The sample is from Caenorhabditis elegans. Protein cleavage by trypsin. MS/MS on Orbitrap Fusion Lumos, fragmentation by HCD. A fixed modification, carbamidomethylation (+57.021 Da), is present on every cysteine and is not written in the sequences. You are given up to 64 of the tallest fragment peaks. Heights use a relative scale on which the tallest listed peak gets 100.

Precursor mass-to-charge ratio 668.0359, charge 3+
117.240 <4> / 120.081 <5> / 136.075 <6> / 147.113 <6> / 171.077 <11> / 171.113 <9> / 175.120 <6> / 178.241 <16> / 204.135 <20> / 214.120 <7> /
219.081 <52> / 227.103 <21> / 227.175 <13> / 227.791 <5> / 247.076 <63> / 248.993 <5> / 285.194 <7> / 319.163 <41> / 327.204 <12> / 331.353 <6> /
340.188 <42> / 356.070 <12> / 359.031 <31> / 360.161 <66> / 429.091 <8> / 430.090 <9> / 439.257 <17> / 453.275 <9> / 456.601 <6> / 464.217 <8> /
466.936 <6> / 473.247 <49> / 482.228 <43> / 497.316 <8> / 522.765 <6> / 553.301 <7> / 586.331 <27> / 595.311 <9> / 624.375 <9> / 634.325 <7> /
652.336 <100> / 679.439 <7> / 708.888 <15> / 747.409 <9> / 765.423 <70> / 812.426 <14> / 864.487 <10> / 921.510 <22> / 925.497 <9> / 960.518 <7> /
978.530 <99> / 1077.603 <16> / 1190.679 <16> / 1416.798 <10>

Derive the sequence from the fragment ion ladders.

For the precursor at m/z 668.0359 in charge state 3+, the neutral mass is 2001.086 Da.

y ladder from the C-terminus, baseline water + proton = 19.018:
y1 147.113: +128.095 = K
y2 204.135: +57.022 = G
y3 319.163: +115.028 = possibly D
y4 482.228: +163.065 = Y
y5 595.311: +113.083 = L/I
y6 652.336: +57.025 = G
y7 765.423: +113.087 = L/I
y8 864.487: +99.064 = V
y9 921.510: +57.023 = G
y10 978.530: +57.020 = G
y11 1077.603: +99.073 = V
y12 1190.679: +113.076 = L/I
From the final y ion to the full peptide (MH+): 811.41 = residues left unassigned

From a start of one proton (1.007), the b ions read from the N-terminal end:
b2 247.076: +246.069 = a gap that could be D + M
b3 360.161: +113.085 = L/I
b4 473.247: +113.086 = L/I
b5 586.331: +113.084 = L/I
b7 812.426: +226.095 = a gap that could be E + P

Putting the steps together: [246.069]LLL[226.095]LVGGVLGLY[115.028]GK. This is not a full sequence. Leu and Ile weigh the same, so both are written L.

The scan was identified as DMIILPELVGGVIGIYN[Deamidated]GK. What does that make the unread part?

The gap of 246.069 is DM, calculated 246.067.
The gap of 226.095 is PE, calculated 226.095.
The gap of 115.028 is N[Deamidated], calculated 115.027.
Calculated mass 2001.086 Da; observed 2001.086 Da.

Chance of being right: 99%
Annotated peaks: {"y1": 147.113, "y2": 204.135, "y3": 319.163, "y4": 482.228, "y5": 595.311, "y6": 652.336, "y7": 765.423, "y8": 864.487, "y9": 921.510, "y10": 978.530, "y11": 1077.603, "y12": 1190.679, "y14²⁺": 708.888, "b2": 247.076, "b3": 360.161, "b4": 473.247, "b5": 586.331, "b7": 812.426, "y4-H2O": 464.217, "a2": 219.081, "IG internal": 171.113, "VGG internal": 214.120, "PE internal": 227.103, "II internal": 227.175, "LVGG internal": 327.204, "LPE internal": 340.188, "PELV internal": 439.257, "ILPE internal": 453.275, "PELVGG internal": 553.301, "Imm-Y": 136.075}